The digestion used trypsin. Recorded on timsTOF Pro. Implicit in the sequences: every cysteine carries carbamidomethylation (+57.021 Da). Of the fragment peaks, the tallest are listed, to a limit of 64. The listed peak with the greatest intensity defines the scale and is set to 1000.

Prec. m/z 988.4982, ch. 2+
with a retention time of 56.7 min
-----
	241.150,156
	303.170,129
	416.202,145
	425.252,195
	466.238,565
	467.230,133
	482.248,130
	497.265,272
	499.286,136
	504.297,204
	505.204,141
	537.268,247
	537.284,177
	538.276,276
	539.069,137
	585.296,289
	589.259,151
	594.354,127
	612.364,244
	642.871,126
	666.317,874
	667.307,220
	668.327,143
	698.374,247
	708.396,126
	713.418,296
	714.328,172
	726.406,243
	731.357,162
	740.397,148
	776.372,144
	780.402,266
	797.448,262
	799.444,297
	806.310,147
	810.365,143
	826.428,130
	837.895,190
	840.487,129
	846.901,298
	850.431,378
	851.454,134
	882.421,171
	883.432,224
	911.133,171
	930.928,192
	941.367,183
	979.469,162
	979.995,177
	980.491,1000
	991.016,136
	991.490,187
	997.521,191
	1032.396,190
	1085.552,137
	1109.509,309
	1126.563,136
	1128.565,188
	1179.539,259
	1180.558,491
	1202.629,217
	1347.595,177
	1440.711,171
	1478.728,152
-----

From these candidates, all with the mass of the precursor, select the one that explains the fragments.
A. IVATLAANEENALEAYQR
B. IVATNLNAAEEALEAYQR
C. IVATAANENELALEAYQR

IVATNLNAAEEALEAYQR, choice B.

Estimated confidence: 99%
Annotation: 980.491 b10-NH3, 666.317 y5, 466.238 y3, 1180.558 b12-NH3, 850.431 y7, 846.901 y15^2+, 780.402 b8-NH3, 797.448 b8, 1179.539 y10, 612.364 b6, 726.406 b7, 997.521 b10, 837.895 y15-H2O^2+, 537.284 y4, 979.995 p-NH3^2+, 1347.595 y12-NH3, 882.421 y16^2+, 979.469 y8, 499.286 b5, 1126.563 b11, 851.454 b9-NH3, 482.248 b5-NH3, 303.170 y2, 594.354 b6-H2O, 708.396 b7-H2O